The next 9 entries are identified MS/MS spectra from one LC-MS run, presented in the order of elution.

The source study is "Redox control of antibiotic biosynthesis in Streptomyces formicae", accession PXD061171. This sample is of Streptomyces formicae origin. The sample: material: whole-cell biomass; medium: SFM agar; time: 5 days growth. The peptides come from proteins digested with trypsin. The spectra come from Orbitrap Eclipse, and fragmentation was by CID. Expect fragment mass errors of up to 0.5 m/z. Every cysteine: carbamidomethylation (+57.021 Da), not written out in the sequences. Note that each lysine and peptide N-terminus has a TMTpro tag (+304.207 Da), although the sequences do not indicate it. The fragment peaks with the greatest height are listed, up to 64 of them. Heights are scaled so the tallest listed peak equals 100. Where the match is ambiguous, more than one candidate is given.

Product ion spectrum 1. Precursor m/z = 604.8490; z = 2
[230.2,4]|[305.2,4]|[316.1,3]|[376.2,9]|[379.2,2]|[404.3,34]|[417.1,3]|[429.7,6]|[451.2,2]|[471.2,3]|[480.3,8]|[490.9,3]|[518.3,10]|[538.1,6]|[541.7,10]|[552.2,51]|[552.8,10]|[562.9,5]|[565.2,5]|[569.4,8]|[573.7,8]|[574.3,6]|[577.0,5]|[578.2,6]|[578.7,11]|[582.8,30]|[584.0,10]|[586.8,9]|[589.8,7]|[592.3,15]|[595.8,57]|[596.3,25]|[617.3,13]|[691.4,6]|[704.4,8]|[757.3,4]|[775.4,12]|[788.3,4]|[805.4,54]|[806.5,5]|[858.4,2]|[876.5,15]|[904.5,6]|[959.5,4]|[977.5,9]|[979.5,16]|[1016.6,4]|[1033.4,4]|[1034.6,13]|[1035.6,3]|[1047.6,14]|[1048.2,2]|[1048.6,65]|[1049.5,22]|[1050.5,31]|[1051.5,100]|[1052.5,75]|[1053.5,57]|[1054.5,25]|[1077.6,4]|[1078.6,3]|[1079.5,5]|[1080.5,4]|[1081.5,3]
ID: VNVSATTGR, 99%
Modified residues: only the fixed ones
Molecular formula: C44[13C]7H90N14[15N]2O17
Share of listed intensity explained: 30%
Species: Streptomyces formicae
Peak labels:
592.3 → y6
691.4 → y7
805.4 → y8
404.3 → b1
518.3 → b2
617.3 → b3
704.4 → b4
775.4 → b5
876.5 → b6
977.5 → b7
1034.6 → b8
316.1 → y3-NH3
574.3 → y6-H2O
788.3 → y8-NH3
858.4 → b6-H2O
959.5 → b7-H2O
1016.6 → b8-H2O
376.2 → a1
595.8 → precursor-H2O++
806.5 → y8 isotope
1035.6 → b8 isotope

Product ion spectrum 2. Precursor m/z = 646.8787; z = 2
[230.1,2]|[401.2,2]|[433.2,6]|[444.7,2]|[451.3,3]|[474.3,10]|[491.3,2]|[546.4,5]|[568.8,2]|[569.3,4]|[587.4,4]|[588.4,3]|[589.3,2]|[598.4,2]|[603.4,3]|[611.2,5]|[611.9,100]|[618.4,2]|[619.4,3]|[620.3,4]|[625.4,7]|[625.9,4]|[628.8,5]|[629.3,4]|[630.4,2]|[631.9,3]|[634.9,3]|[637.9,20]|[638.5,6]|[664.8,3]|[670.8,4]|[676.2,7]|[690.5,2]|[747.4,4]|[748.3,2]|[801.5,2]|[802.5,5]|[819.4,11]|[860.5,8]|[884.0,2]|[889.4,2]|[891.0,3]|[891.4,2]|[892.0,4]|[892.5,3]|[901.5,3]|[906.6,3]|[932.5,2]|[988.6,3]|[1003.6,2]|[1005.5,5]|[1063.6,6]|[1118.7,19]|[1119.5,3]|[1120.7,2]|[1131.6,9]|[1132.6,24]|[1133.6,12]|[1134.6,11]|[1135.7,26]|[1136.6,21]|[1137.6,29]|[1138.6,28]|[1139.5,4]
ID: SVGATVLADR, 90%
Modified residues: only the fixed ones
Molecular formula: C49[13C]7H98N14[15N]2O18
Share of listed intensity explained: 17%
Species: Streptomyces formicae
Peak labels:
474.3 → y4
802.5 → y8
901.5 → y9
491.3 → b2
619.4 → b4
819.4 → b6
932.5 → b7
1003.6 → b8
1118.7 → b9
801.5 → b6-H2O
637.9 → precursor-H2O++
1119.5 → b9 isotope

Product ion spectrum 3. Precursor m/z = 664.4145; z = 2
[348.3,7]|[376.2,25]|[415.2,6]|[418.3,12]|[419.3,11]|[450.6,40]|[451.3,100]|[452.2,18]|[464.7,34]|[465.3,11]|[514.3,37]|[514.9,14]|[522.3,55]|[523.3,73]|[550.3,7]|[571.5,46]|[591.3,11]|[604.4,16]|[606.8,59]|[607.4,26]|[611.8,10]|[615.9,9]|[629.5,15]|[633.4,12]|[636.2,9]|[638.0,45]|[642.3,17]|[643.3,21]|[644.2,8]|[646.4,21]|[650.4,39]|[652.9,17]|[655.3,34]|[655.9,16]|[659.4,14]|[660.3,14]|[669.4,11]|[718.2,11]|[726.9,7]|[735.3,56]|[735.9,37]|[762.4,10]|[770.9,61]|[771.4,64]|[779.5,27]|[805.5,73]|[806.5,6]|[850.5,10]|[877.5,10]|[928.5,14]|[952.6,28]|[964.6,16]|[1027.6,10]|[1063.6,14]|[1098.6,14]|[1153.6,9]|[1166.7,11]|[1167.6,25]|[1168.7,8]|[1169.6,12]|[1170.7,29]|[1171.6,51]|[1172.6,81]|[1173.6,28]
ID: AFPGTVK, 85%
Modified residues: only the fixed ones
Molecular formula: C50[13C]14H104N10[15N]4O15
Share of listed intensity explained: 25%
Peak labels:
451.3 → y1
550.3 → y2
805.5 → y5
952.6 → y6
376.2 → b1
523.3 → b2
877.5 → b6
633.4 → y3-H2O
659.4 → b4-H2O
348.3 → a1
655.3 → precursor-H2O++
452.2 → y1 isotope
806.5 → y5 isotope

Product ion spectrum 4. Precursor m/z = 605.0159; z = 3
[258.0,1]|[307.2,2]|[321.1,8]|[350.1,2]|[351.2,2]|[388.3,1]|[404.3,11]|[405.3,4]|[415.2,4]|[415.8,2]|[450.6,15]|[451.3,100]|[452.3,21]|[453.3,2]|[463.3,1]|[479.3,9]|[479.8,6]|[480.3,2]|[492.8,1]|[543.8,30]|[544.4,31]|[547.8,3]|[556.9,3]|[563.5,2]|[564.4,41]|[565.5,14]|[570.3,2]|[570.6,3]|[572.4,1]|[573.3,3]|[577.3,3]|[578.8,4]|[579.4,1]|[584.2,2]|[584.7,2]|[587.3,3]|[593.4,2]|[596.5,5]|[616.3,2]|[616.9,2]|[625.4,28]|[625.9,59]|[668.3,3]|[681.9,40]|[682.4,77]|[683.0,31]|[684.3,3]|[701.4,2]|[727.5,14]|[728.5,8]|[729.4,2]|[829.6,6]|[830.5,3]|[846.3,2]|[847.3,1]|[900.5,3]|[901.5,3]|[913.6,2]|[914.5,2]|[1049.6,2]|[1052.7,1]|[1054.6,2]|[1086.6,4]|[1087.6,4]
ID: VPAEQAGEYIK, 99%
Modified residues: only the fixed ones
Molecular formula: C70[13C]14H135N15[15N]4O24
Share of listed intensity explained: 59%
Species: Streptomyces formicae
Peak labels:
451.3 → y1
564.4 → y2
727.5 → y3
913.6 → y5
556.9 → y7++
404.3 → b1
829.6 → b5
415.2 → b5++
900.5 → b6
450.6 → b6++
479.3 → b7++
1086.6 → b8
543.8 → b8++
625.4 → b9++
681.9 → b10++
544.4 → a3
405.3 → b1 isotope
452.3 → y1 isotope
565.5 → y2 isotope
728.5 → y3 isotope
830.5 → b5 isotope

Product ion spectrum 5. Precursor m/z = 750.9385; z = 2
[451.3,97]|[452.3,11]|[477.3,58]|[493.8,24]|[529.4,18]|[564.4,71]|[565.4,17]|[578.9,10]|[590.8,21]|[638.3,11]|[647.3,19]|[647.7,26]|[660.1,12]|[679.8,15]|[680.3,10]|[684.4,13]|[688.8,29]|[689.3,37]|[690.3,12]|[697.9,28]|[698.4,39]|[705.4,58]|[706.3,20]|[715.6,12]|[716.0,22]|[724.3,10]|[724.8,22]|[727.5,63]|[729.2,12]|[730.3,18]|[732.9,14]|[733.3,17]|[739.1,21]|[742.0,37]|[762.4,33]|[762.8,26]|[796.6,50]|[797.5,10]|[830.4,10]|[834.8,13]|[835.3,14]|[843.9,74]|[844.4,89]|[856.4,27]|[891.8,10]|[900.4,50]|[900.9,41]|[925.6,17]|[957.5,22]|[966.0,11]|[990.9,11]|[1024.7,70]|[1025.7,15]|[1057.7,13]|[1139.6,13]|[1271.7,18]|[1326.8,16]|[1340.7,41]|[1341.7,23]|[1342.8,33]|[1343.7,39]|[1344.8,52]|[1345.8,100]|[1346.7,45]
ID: GDVEPLAAVAVR, 90%
Modified residues: only the fixed ones
Molecular formula: C60[13C]7H114N16[15N]2O20
Share of listed intensity explained: 20%
Species: Streptomyces formicae
Peak labels:
796.6 → y8
925.6 → y9
1024.7 → y10
1139.6 → y11
477.3 → b2
705.4 → b4
1057.7 → b8
1326.8 → b11
742.0 → precursor-H2O++
706.3 → b4 isotope
797.5 → y8 isotope
1025.7 → y10 isotope

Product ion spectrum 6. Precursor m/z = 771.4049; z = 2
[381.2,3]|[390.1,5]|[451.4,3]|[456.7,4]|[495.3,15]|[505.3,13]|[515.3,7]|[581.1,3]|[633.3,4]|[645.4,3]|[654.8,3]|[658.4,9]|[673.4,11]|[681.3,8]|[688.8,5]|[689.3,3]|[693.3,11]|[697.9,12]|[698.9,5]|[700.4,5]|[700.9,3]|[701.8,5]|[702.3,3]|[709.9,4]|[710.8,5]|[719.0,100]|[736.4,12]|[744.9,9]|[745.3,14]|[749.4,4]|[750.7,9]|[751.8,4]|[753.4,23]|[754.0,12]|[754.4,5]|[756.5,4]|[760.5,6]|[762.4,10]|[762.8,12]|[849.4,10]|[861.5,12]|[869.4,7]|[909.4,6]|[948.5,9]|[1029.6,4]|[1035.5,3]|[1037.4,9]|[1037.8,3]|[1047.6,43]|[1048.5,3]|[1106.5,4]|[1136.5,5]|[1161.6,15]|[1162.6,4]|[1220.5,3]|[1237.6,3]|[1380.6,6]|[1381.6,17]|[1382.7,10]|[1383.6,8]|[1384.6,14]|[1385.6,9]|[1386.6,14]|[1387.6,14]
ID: TNLSEWANFR, 90%
Modified residues: only the fixed ones
Molecular formula: C63[13C]7H105N17[15N]2O20
Share of listed intensity explained: 10%
Species: Streptomyces formicae
Peak labels:
693.3 → y5
909.4 → y7
1136.5 → y9
633.3 → b3
849.4 → b5
1035.5 → b6
1106.5 → b7
1220.5 → b8
702.3 → b4-H2O
762.4 → precursor-H2O++

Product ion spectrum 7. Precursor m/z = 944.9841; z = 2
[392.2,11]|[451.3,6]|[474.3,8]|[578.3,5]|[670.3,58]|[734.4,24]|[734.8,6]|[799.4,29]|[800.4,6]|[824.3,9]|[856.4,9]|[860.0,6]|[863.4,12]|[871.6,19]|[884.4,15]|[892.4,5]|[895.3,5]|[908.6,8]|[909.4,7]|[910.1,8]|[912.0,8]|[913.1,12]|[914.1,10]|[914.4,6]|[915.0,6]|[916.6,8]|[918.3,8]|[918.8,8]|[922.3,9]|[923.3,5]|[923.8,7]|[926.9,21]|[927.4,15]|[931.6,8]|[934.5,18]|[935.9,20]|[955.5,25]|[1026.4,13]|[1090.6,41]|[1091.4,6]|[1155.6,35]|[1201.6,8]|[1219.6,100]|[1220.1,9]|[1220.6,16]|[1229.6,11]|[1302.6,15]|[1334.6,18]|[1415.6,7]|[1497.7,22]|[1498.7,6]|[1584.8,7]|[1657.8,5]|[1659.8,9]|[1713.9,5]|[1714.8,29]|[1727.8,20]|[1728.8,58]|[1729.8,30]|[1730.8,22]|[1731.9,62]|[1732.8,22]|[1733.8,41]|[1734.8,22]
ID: SYDEGVAEFLGLER, 99%
Modified residues: only the fixed ones
Molecular formula: C78[13C]7H130N18[15N]2O28
Share of listed intensity explained: 49%
Peak labels:
474.3 → y4
734.4 → y6
863.4 → y7
934.5 → y8
1090.6 → y10
1219.6 → y11
1334.6 → y12
1497.7 → y13
392.2 → b1
670.3 → b3
799.4 → b4
856.4 → b5
955.5 → b6
1026.4 → b7
1155.6 → b8
1302.6 → b9
1415.6 → b10
1714.8 → b13
916.6 → y8-H2O
1201.6 → y11-H2O
927.4 → a6
935.9 → precursor-H2O++
800.4 → b4 isotope
1498.7 → y13 isotope

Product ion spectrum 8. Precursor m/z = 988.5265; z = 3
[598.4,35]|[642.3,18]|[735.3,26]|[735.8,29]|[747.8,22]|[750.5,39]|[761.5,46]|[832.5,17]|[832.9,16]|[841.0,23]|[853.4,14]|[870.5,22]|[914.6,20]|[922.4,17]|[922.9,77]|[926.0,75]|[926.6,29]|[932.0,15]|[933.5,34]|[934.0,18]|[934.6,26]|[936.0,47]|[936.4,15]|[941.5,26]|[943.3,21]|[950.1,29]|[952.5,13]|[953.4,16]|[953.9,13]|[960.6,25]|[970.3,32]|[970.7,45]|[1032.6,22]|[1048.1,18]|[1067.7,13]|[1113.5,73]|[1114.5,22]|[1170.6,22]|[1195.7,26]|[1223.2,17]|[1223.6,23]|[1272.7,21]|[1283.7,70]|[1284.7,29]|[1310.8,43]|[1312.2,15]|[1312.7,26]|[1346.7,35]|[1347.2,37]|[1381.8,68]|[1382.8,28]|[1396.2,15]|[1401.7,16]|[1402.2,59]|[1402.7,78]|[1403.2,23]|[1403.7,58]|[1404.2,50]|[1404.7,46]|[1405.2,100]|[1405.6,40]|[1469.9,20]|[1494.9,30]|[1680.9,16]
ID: DVTSYAGDGLWIADYVTAGKPR, 99%
Modified residues: only the fixed ones
Molecular formula: C122[13C]14H209N29[15N]4O40
Share of listed intensity explained: 37%
Species: Streptomyces formicae
Peak labels:
761.5 → y4
832.5 → y5
933.5 → y6
1032.6 → y7
1195.7 → y8
1310.8 → y9
1381.8 → y10
1494.9 → y11
1680.9 → y12
841.0 → y12++
926.0 → y14++
1223.2 → y20++
1272.7 → y21++
870.5 → b5
941.5 → b6
1113.5 → b8
1170.6 → b9
1283.7 → b10
1346.7 → b20++
1114.5 → b8 isotope
1284.7 → b10 isotope
1382.8 → y10 isotope

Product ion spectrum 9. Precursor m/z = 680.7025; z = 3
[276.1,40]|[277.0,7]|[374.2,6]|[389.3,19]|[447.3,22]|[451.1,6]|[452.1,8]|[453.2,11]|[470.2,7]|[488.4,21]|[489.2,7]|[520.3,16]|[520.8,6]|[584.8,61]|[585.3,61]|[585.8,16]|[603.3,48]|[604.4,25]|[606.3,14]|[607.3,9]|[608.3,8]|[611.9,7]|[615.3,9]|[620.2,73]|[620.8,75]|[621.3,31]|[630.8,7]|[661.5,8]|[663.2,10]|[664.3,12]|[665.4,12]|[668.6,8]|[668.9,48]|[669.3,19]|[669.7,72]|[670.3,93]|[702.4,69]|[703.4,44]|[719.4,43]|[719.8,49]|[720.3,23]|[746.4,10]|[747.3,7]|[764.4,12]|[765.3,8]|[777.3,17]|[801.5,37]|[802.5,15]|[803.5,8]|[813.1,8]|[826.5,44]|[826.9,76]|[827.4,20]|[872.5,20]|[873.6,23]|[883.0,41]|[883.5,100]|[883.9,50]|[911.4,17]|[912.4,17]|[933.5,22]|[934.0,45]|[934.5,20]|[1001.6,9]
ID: DVSASFQEAVVDVLTR, 99%
Modified residues: only the fixed ones
Molecular formula: C83[13C]7H147N21[15N]2O30
Share of listed intensity explained: 46%
Species: Streptomyces formicae
Peak labels:
276.1 → y2
389.3 → y3
488.4 → y4
603.3 → y5
702.4 → y6
801.5 → y7
872.5 → y8
1001.6 → y9
606.3 → b3
764.4 → b5
911.4 → b6
584.8 → b8++
620.8 → b9++
670.3 → b10++
719.8 → b11++
777.3 → b12++
826.9 → b13++
883.0 → b14++
933.5 → b15++
470.2 → y4-H2O
746.4 → b5-H2O
489.2 → y4 isotope
604.4 → y5 isotope
802.5 → y7 isotope